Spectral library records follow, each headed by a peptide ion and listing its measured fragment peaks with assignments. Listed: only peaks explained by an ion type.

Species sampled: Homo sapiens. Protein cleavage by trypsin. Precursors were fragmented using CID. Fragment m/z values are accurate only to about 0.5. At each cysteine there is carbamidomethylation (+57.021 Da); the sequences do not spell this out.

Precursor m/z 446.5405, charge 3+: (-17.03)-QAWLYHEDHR
mass=347.4, height=207 y5^2;
mass=369.2, height=561 b3;
mass=370.3, height=141 b3+i;
mass=386.0, height=667 y8^3;
mass=427.3, height=405 y3;
mass=429.1, height=10000 y6^2;
mass=485.4, height=1503 y7^2;
mass=578.5, height=246 y8^2
Match confidence: high, 99%

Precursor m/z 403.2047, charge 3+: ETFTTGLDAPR
mass=175.2, height=1045 y1;
mass=272.2, height=2215 y2;
mass=286.3, height=1068 y5^2;
mass=314.6, height=2176 y6^2;
mass=343.3, height=2759 y3;
mass=365.3, height=2743 y7^2;
mass=366.9, height=5974 b7-H2O^2;
mass=375.8, height=10000 b7^2;
mass=415.6, height=2389 y8^2;
mass=424.3, height=1481 b8-H2O^2;
mass=433.4, height=1554 b8^2;
mass=458.3, height=9852 y4;
mass=459.4, height=2524 y4+i;
mass=461.3, height=953 b4-H2O;
mass=468.9, height=1498 b9^2;
mass=489.5, height=1065 y9^2;
mass=562.3, height=858 b5-H2O;
mass=637.3, height=3070 b6
Match confidence: high, 99%